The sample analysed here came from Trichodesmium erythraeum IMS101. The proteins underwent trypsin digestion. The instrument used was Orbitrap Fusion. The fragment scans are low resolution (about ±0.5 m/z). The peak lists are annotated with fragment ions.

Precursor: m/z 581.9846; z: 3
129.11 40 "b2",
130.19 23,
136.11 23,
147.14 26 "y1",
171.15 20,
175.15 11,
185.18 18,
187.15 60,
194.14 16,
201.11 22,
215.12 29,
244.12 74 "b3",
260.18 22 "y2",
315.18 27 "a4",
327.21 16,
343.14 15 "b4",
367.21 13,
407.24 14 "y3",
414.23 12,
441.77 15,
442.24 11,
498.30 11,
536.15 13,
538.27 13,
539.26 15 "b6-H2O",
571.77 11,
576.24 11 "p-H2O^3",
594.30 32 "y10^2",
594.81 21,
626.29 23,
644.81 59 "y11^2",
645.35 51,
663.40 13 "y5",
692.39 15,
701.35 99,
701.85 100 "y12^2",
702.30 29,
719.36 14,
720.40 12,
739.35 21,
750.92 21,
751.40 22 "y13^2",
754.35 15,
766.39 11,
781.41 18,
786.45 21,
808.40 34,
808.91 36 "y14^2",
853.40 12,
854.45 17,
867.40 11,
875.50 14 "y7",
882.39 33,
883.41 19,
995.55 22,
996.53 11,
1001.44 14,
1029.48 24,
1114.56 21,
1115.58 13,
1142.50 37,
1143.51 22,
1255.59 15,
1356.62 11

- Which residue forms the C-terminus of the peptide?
  It is lysine (K).

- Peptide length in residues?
  It has 16 residues.

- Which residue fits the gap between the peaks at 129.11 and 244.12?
  The difference is 115.01, which corresponds to aspartate (D), residue mass 115.03.

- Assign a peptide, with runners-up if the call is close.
  1. GADVLTGVRPDQQFIK (confidence 99%)

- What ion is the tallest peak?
  At m/z 701.85 the ion is y12^2, which denotes the last 12 residues (LTGVRPDQQFIK), charge 2+.

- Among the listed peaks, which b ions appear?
  b2, b3 and b4.

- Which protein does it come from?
  Signal recognition particle protein (ffh, Q111T7), residues 61 to 76.